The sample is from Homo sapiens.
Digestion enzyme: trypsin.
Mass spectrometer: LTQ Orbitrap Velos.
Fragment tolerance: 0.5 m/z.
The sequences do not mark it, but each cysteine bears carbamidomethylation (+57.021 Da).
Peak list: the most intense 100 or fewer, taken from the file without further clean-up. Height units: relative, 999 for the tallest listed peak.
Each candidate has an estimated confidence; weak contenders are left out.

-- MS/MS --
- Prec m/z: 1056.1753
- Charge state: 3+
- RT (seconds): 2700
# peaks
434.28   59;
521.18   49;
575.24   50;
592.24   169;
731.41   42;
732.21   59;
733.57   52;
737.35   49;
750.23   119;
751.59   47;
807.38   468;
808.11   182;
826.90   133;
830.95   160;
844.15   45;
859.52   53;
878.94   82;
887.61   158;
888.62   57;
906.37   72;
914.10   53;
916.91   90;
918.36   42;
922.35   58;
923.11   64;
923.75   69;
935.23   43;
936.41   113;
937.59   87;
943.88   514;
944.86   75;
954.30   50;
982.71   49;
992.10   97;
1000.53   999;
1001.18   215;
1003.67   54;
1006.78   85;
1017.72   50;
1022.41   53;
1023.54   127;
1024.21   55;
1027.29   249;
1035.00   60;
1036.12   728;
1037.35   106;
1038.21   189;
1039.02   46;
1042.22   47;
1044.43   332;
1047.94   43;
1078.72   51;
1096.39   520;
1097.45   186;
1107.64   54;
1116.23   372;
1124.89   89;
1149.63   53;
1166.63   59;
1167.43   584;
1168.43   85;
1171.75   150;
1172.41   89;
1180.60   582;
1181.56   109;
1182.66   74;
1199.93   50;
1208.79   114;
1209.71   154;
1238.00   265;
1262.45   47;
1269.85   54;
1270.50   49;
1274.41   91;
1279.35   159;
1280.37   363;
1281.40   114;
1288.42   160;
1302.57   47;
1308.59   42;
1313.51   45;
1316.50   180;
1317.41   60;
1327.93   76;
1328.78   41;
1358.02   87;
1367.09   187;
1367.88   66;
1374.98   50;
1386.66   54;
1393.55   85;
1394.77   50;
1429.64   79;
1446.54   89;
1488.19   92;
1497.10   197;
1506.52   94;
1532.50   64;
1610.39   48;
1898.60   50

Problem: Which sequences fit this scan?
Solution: CEYSAHKEGVLKEEILLACEGGTGTCVR
Estimated probability: 99%

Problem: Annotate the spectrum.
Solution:
- 434.28: y3
- 575.24: y5-NH3
- 592.24: y5
- 732.21: y7-H2O
- 750.23: y7
- 807.38: y8
- 830.95: b14^2
- 887.61: b15^2
- 918.36: y9-H2O
- 936.41: y9
- 943.88: b16^2
- 1000.53: b17^2
- 1003.67: y18^2
- 1036.12: b18^2
- 1096.39: y10
- 1097.45: y10 13C
- 1116.23: b19^2
- 1167.43: y11
- 1168.43: y11 13C
- 1171.75: b20-H2O^2
- 1180.60: b20^2
- 1238.00: b22^2
- 1262.45: y12-H2O
- 1274.41: b11
- 1280.37: y12
- 1281.40: y12 13C
- 1288.42: b23^2
- 1316.50: b24^2
- 1358.02: y25^2 or b25-H2O^2
- 1367.09: b25^2
- 1393.55: y13
- 1497.10: b27^2